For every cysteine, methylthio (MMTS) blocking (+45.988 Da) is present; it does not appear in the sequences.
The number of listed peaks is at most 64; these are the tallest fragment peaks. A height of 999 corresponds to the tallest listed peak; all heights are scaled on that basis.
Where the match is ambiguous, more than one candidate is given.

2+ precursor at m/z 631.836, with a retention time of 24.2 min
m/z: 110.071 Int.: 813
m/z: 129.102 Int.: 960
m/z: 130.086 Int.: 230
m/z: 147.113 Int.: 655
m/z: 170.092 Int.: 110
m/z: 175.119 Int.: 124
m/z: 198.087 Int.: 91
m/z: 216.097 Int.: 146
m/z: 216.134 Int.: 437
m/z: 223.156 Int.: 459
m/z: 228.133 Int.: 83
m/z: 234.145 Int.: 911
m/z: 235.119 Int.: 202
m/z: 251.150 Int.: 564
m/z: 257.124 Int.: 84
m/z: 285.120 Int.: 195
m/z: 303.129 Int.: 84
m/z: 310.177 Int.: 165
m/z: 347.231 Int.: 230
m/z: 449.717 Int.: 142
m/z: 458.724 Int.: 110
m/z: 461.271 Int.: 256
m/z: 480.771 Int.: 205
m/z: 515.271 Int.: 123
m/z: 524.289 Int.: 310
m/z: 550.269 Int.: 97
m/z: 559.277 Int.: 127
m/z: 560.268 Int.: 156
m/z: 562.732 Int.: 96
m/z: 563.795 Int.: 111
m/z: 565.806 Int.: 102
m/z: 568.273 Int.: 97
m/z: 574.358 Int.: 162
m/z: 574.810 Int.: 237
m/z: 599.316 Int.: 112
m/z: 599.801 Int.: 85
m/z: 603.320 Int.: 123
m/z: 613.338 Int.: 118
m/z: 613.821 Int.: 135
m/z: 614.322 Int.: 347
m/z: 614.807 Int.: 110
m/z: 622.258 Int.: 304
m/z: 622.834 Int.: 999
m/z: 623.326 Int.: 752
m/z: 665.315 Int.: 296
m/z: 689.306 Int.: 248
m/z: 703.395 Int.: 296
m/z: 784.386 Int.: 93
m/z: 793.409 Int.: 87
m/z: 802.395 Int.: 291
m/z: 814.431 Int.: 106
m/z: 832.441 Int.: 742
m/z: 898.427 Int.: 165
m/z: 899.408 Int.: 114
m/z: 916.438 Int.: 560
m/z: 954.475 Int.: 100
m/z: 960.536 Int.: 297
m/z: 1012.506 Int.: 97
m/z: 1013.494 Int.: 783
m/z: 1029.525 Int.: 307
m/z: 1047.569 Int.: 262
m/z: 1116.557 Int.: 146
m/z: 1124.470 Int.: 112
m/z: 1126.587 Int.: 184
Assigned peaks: 147.113 = y1; 234.145 = y2; 347.231 = y3; 461.271 = y4; 574.358 = y5; 703.395 = y6; 832.441 = y7; 960.536 = y8; 480.771 = y8^2+; 1047.569 = y9; 524.289 = y9^2+; 574.810 = y10^2+; 603.320 = y11^2+; 216.097 = b3; 303.129 = b4; 560.268 = b6; 689.306 = b7; 802.395 = b8; 916.438 = b9; 458.724 = b9^2+; 1029.525 = b10; 515.271 = b10^2+; 1116.557 = b11; 129.102 = y1-18; 130.086 = y1-17; 216.134 = y2-18; 814.431 = y7-18; 565.806 = y10-18^2+; 198.087 = b3-18; 285.120 = b4-18; 784.386 = b8-18; 898.427 = b9-18; 899.408 = b9-17; 449.717 = b9-18^2+; 1012.506 = b10-17; 550.269 = b11-17^2+; 622.834 = prec-18^2+; 623.326 = prec-17^2+; 228.133 = int IN
Assignment: GGTSKEEINLSK
Probability: 99%
Next best: none close
Mods: none; Molecular formula: C52H91N15O21; Monoisotopic mass: 1261.6514 Da; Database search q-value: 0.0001; Neutral mass: 1261.657 Da

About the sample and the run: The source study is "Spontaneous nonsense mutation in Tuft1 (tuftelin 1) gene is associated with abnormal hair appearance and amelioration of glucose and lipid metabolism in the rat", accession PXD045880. Sample from Rattus norvegicus. Digestion was done with trypsin. These are HCD spectra acquired on Orbitrap Exploris 480.